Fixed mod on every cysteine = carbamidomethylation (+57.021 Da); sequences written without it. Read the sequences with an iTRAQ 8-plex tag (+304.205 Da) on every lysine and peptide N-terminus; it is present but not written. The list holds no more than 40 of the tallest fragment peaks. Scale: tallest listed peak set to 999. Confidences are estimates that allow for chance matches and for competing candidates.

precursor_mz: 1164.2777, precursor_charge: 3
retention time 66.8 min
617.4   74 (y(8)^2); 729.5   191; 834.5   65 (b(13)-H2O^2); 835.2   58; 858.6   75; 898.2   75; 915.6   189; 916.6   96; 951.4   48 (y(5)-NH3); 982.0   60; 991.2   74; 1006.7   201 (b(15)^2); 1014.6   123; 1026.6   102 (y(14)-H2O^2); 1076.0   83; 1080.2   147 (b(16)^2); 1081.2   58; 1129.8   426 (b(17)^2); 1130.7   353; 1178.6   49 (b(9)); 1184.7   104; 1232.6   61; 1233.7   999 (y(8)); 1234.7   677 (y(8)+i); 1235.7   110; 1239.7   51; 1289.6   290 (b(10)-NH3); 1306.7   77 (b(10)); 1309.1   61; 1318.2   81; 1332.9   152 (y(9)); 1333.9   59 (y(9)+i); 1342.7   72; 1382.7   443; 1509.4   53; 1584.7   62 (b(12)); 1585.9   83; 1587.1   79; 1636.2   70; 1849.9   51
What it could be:
- IVSSASTDLQDYTYYFVPAPW(+31.99)LSVK	35%
- something else	65%
Observed mass: 3489.811 Da

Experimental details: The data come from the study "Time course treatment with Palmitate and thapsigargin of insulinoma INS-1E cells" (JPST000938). Sample organism: Rattus rattus. The digestion used trypsin. The measurements used LTQ Orbitrap Velos as the mass spectrometer and CID for fragmentation. The fragment scans are low resolution (about ±0.5 m/z).